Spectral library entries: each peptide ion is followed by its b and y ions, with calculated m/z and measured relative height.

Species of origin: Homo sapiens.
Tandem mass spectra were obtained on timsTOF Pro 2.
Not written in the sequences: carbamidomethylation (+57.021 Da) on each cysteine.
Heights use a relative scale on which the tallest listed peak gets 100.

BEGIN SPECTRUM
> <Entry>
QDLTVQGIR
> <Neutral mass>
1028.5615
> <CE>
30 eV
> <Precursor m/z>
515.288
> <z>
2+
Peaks
m/z 244.093: 18.18 b2 | m/z 345.224: 44.58 y3 | m/z 357.177: 17.32 b3 | m/z 458.225: 19.48 b4
m/z 473.283: 72.31 y4 | m/z 557.293: 9.95 b5 | m/z 572.352: 100.00 y5 | m/z 673.399: 30.30 y6
m/z 786.483: 61.47 y7 | m/z 855.457: 18.62 b8 | m/z 901.510: 24.67 y8
END SPECTRUM

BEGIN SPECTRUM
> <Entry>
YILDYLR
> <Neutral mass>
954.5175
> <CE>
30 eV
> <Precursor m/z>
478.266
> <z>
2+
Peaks
m/z 277.155: 18.52 b2 | m/z 288.203: 14.82 y2 | m/z 390.239: 18.15 b3 | m/z 451.266: 57.42 y3
m/z 505.266: 21.48 b4 | m/z 566.293: 49.63 y4 | m/z 679.377: 100.00 y5 | m/z 792.461: 27.42 y6
END SPECTRUM

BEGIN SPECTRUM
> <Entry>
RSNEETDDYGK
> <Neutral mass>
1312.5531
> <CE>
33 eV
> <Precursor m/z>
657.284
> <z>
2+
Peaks
m/z 367.198: 43.99 y3 | m/z 482.225: 39.99 y4 | m/z 616.269: 24.00 b5 | m/z 698.299: 43.99 y6
m/z 717.316: 100.00 b6 | m/z 832.343: 41.99 b7 | m/z 947.370: 22.00 b8 | m/z 1157.459: 89.99 y10
END SPECTRUM

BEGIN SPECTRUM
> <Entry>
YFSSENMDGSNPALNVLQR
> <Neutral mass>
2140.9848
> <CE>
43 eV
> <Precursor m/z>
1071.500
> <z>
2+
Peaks
m/z 303.178: 79.98 y2 | m/z 416.262: 100.00 y3 | m/z 485.203: 93.99 b4 | m/z 515.330: 79.98 y4
m/z 614.246: 43.99 b5 | m/z 629.373: 93.99 y5 | m/z 728.289: 81.98 b6 | m/z 742.457: 81.98 y6
m/z 813.494: 85.99 y7 | m/z 859.329: 39.99 b7 | m/z 910.547: 87.99 y8 | m/z 1024.590: 43.99 y9
m/z 1111.622: 77.98 y10 | m/z 1283.670: 91.99 y12
END SPECTRUM

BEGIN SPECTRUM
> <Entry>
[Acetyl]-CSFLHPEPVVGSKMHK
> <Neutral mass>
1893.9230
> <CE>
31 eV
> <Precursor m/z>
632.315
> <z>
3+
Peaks
m/z 443.252: 93.31 y8²⁺ | m/z 457.197: 45.83 b7²⁺ | m/z 491.779: 83.35 y9²⁺ | m/z 505.724: 29.17 b8²⁺
m/z 630.339: 38.33 y5 | m/z 633.303: 100.00 b11²⁺ | m/z 673.356: 20.00 y12²⁺ | m/z 687.292: 9.17 b5
m/z 874.916: 25.83 b15²⁺ | m/z 885.497: 30.83 y8 | m/z 913.387: 31.67 b7 | m/z 982.550: 35.01 y9
END SPECTRUM

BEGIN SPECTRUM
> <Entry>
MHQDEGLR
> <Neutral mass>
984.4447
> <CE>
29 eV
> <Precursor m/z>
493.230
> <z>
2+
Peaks
m/z 269.107: 15.06 b2 | m/z 345.224: 37.96 y3 | m/z 397.165: 28.91 b3 | m/z 474.267: 33.13 y4
m/z 512.192: 27.10 b4 | m/z 589.294: 15.66 y5 | m/z 641.235: 6.63 b5 | m/z 698.256: 6.02 b6
m/z 717.353: 100.00 y6 | m/z 854.411: 19.89 y7
END SPECTRUM

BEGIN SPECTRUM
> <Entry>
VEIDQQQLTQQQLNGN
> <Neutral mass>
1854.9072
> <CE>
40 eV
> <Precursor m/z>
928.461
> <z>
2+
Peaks
m/z 229.118: 72.02 b2 | m/z 304.125: 100.00 y3 | m/z 342.202: 44.09 b3 | m/z 417.209: 50.54 y4
m/z 457.229: 29.03 b4 | m/z 545.268: 51.61 y5 | m/z 585.288: 64.50 b5 | m/z 673.326: 43.02 y6
m/z 713.346: 49.46 b6 | m/z 801.385: 46.24 y7 | m/z 841.405: 77.44 b7 | m/z 902.433: 40.87 y8
m/z 954.489: 32.25 b8 | m/z 1015.517: 40.87 y9 | m/z 1055.537: 41.94 b9 | m/z 1143.575: 25.81 y10
m/z 1311.654: 12.90 b11 | m/z 1439.713: 22.58 b12
END SPECTRUM

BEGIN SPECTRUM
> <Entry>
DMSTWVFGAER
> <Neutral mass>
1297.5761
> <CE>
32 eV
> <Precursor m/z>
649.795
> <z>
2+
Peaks
m/z 247.075: 23.93 b2 | m/z 304.162: 18.43 y2 | m/z 334.107: 11.37 b3 | m/z 375.199: 25.10 y3
m/z 432.220: 32.15 y4 | m/z 435.154: 12.55 b4 | m/z 579.289: 84.72 y5 | m/z 621.234: 18.43 b5
m/z 678.357: 100.00 y6 | m/z 720.302: 3.92 b6 | m/z 864.436: 32.93 y7 | m/z 867.371: 9.02 b7
m/z 965.484: 16.47 y8 | m/z 1052.516: 27.05 y9
END SPECTRUM

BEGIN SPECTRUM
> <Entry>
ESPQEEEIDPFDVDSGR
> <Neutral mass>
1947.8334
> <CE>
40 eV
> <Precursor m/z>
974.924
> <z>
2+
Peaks
m/z 319.172: 14.28 y3 | m/z 434.199: 50.63 y4 | m/z 442.193: 61.04 b4 | m/z 533.268: 19.48 y5
m/z 571.236: 84.42 b5 | m/z 648.295: 100.00 y6 | m/z 700.278: 58.45 b6 | m/z 829.321: 74.02 b7
m/z 892.416: 100.00 y8 | m/z 942.405: 75.34 b8 | m/z 1007.443: 44.17 y9 | m/z 1057.432: 48.05 b9
m/z 1120.527: 36.35 y10 | m/z 1249.570: 14.28 y11
END SPECTRUM

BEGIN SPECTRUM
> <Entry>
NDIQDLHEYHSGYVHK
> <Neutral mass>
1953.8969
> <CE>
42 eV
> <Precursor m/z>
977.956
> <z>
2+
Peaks
m/z 383.240: 58.15 y3 | m/z 603.325: 88.38 y5 | m/z 690.357: 60.45 y6 | m/z 836.390: 23.25 b7
m/z 965.432: 100.00 b8 | m/z 990.479: 23.25 y8
END SPECTRUM

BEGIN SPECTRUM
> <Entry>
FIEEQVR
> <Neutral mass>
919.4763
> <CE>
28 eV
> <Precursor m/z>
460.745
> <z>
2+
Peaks
m/z 261.160: 7.86 b2 | m/z 274.187: 7.21 y2 | m/z 390.202: 9.17 b3 | m/z 402.246: 17.03 y3
m/z 519.245: 8.73 b4 | m/z 531.289: 17.69 y4 | m/z 647.304: 8.29 b5 | m/z 660.331: 100.00 y5
m/z 746.372: 4.80 b6 | m/z 773.415: 23.80 y6
END SPECTRUM